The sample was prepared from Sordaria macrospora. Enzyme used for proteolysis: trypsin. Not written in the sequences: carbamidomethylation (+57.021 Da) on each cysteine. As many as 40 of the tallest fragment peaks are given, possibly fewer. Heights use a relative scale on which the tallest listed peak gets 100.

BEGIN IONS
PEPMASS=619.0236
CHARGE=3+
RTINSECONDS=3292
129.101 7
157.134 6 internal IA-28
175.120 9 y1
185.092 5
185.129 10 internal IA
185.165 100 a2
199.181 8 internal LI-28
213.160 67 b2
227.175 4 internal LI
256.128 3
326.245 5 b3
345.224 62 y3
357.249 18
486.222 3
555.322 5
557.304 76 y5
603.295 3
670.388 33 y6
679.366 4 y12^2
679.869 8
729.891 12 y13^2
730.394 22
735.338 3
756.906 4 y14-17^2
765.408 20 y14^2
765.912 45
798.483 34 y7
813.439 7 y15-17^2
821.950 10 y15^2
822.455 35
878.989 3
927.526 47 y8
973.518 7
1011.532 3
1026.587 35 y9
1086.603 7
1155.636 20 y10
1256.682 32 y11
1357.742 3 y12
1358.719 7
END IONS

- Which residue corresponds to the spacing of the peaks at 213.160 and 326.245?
  Subtraction gives 113.085, which matches the residue mass of leucine or isoleucine (L/I) (113.084).

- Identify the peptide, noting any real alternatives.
  VLIATTTEVEKIPDGIR (0.99)

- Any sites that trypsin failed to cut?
  1 found, after K11.

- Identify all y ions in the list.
  y1, y3, y5, y6, y7, y8, y9, y10, y11, y12, y13, y14 and y15.

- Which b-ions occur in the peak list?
  b2 and b3.